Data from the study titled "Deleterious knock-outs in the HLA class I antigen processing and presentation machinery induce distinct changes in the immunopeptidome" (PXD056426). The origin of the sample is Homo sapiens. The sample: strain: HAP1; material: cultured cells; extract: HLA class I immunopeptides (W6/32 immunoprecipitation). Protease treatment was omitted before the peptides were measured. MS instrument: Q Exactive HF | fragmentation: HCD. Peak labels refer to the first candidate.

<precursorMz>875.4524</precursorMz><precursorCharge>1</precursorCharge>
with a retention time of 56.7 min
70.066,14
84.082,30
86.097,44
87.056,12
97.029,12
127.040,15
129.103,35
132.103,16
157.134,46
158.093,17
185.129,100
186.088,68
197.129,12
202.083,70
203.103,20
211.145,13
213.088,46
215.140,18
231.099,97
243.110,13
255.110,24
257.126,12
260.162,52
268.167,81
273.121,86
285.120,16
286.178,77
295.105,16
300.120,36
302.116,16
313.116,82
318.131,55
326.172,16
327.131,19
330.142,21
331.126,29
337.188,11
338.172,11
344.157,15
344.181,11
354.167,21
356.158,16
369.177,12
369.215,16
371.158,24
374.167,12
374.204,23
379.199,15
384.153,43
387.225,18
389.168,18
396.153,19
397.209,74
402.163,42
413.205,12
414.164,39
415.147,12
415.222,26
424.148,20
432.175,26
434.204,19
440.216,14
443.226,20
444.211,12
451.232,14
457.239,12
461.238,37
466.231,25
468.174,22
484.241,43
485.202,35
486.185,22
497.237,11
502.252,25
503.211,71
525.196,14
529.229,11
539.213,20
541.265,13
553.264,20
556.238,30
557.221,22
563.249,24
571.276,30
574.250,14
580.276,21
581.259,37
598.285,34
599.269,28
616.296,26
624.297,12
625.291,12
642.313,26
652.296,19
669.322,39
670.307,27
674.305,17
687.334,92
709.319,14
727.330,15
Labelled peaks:
132.103  y1
260.162  y3
374.204  y4
461.238  y5
185.129  b2
286.178  b3
415.222  b4
502.252  b5
616.296  b6
687.334  b7
443.226  y5-H2O
444.211  y5-NH3
674.305  y7-NH3
397.209  b4-H2O
484.241  b5-H2O
598.285  b6-H2O
599.269  b6-NH3
669.322  b7-H2O
670.307  b7-NH3
727.330  b8-NH3
157.134  a2
387.225  a4
243.110  internal-NAG
255.110  internal-SNA-H2O
273.121  internal-SNA
300.120  internal-TES-H2O
313.116  internal-ESN-H2O
318.131  internal-TES
326.172  internal-LTE-H2O
330.142  internal-SNAG
331.126  internal-ESN
344.181  internal-LTE
402.163  internal-ESNA
432.175  internal-TESN
86.097  immonium L/I
87.056  immonium N
Putative IDs: {"ALTESNAGL": "99%"}
Elemental formula: C36H62N10O15; Calculated monoisotopic mass: 874.4396 Da; Share of listed intensity explained: 47%; Protein's organism: Homo sapiens; Order taken from the database: A1-L2